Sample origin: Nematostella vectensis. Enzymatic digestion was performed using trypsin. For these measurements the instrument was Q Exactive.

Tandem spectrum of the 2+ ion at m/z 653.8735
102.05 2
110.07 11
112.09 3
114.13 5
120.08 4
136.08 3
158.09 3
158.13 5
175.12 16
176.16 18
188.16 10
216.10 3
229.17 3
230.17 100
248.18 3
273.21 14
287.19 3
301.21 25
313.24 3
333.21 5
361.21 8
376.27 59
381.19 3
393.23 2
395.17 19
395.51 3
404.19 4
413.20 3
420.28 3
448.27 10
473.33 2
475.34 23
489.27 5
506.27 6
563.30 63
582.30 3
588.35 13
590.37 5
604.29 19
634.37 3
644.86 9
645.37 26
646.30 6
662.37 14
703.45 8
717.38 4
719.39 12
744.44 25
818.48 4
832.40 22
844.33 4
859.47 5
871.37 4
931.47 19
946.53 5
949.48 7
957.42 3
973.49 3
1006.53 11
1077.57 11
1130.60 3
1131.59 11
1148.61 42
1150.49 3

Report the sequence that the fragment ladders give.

The 2+ precursor at m/z 653.8735 corresponds to a neutral mass of 1305.732 Da.

Take water plus a proton (19.018) as the start and read the y series from the C-terminus:
y1 376.27: +357.25 = K(+229.16)
y2 475.34: +99.07 = V
y3 590.37: +115.03 = D
y4 703.45: +113.08 = L/I
y5 818.48: +115.03 = D
y6 946.53: +128.05 = Q
Remaining mass between the last y ion and MH+: 360.21 = M with the terminal +229.16

b series (read from the N-terminus; start 1.007, a proton):
b1 361.21: +360.20 = M with the terminal +229.16
b2 489.27: +128.06 = Q
b3 604.29: +115.02 = D
b4 717.38: +113.09 = L/I
b5 832.40: +115.02 = D
b6 931.47: +99.07 = V
Between the last b ion and the whole peptide (MH+ - H2O): 357.26 = K(+229.16)

Peptide matched to the spectrum: [+229.1629]-MQDIDVK[+229.1629], computed mass 1305.737 Da. The mass differences alone cannot distinguish L from I.

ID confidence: 0.99
Labelled peaks: 376.27 (y1+ +K[+229.1629]); 475.34 (y2+ +V); 590.37 (y3+ +D); 703.45 (y4+ +I); 818.48 (y5+ +D); 946.53 (y6+ +Q); 361.21 (b1+ +[+229.1629]-M); 489.27 (b2+ +Q); 604.29 (b3+ +D); 717.38 (b4+ +I); 832.40 (b5+ +D); 931.47 (b6+ +V); 333.21 (a1+); 644.86 (precursor-H2O++); 230.17 (tag ion)